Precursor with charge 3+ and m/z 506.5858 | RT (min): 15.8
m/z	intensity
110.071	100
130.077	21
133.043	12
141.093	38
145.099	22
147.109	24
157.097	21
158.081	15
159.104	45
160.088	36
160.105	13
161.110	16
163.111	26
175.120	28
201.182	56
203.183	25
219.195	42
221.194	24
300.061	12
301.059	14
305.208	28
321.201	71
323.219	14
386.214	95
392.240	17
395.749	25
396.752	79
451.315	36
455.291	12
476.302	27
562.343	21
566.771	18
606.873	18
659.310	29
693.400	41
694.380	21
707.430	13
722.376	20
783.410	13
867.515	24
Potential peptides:
  (+304.21)-SLGC(+57.02)HGTDPNR | 0.99
PTMs: an iTRAQ 8-plex tag on the N-terminus and carbamidomethylation on C4
Elemental formula: C54[13C]7H100N21[15N]O21S
Calculated monoisotopic mass: 1516.7359 Da
Error: -0.2 ppm
Backbone bonds with an ion: 6 of 10
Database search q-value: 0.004
From protein: Carboxypeptidase A2-like (C7M84_015306, A0A423U9K3)
Location: 271-281
Organism: Penaeus vannamei
Precursor neutral mass: 1516.736 Da
Specificity: one end was not made by the enzyme
Identified fragments:
110.071 → imm. H
133.043 → imm. C(cam)
175.120 → y1
386.214 → y3
392.240 → b1
562.343 → b3
566.771 → b8++
659.310 → y6
694.380 → a4
722.376 → b4

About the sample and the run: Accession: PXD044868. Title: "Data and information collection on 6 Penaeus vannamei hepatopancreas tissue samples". Sample: Penaeus vannamei. The sample: material: hepatopancreas; treatment: white spot syndrome virus infection; time: 12 h post infection. The peptides come from proteins digested with trypsin. Analysis was carried out on Q Exactive HF.